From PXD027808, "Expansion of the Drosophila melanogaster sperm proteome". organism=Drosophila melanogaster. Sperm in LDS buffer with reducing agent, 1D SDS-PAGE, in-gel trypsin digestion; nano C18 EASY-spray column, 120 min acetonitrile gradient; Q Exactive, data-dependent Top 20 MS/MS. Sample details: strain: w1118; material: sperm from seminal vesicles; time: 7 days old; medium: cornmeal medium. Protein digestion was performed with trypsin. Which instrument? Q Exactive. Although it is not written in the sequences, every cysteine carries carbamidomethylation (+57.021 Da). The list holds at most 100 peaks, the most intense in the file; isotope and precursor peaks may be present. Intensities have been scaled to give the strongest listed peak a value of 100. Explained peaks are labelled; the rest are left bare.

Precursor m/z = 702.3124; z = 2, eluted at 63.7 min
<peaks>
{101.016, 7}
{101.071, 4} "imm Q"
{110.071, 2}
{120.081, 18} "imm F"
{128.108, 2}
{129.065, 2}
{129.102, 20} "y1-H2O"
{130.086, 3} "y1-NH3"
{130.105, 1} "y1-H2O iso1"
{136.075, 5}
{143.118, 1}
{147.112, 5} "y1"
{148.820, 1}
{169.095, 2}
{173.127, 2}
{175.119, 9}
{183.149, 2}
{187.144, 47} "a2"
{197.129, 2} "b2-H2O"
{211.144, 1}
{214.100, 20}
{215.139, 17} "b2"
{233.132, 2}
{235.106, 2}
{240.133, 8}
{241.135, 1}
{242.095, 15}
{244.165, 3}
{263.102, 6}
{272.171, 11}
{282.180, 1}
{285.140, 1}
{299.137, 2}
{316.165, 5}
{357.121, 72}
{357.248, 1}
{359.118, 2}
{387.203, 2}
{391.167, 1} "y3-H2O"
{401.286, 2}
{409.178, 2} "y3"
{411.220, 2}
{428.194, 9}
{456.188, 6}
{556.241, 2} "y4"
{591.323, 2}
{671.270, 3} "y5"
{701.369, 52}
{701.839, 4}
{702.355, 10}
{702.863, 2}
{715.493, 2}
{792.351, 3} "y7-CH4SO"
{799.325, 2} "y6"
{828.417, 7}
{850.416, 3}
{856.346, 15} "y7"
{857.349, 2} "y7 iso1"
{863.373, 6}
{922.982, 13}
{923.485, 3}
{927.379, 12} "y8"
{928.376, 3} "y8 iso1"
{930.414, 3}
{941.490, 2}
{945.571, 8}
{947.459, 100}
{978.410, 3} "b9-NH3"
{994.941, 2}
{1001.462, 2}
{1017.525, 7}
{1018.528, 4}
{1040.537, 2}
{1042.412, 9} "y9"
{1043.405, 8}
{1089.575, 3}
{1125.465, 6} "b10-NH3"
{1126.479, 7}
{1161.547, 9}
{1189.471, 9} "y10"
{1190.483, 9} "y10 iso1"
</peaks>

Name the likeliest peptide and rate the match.
TLFDAGQDFM[Oxidation]DK (prob. 99%)

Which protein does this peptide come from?
Dynein axonemal heavy chain 7 (Dhc36C, A0A6H2EJG3), residues 757 to 768.

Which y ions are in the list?
y1, y3, y4, y5, y6, y7, y8, y9 and y10.